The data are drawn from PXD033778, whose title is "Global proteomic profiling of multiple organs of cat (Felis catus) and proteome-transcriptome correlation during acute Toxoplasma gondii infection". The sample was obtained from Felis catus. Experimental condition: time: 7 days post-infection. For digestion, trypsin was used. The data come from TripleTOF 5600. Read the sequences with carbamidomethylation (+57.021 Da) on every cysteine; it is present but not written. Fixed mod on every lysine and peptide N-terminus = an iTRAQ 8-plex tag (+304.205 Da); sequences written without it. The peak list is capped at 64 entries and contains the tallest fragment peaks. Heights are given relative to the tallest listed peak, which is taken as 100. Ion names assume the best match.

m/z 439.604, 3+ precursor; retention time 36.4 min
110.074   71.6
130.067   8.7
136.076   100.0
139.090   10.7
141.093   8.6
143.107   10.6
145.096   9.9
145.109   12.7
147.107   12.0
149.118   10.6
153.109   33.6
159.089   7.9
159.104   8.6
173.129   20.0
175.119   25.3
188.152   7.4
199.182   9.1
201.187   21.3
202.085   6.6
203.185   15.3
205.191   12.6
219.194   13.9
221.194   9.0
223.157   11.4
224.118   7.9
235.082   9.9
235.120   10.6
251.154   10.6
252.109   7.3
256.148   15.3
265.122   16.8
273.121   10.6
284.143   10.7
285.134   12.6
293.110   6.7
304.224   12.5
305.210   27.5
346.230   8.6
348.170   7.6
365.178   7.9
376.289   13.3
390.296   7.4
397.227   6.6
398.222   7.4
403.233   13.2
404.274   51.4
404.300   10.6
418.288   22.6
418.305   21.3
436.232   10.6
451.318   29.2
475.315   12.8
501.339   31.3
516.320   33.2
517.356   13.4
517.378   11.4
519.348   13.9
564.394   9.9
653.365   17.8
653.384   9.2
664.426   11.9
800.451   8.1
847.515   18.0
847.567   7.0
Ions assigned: 110.074 imm. H, 175.119 y1, 273.121 y2-NH3, 305.210 cleaved tag, 376.289 a1, 403.233 y3, 404.274 b1, 516.320 y4, 517.356 b2, 653.365 y5, 664.426 b3, 800.451 y6
Proposed peptides: {"VLFHLLDR": 0.99}
Elemental formula: C55[13C]7H101N16[15N]O14 | Backbone bonds with an ion: 6 of 7 | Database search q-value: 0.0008 | From protein: Protein MON2 homolog (MON2, A0ABI7XLF8) | Position in protein: 1072-1079 | Species: Felis catus | Measured neutral mass: 1315.790 Da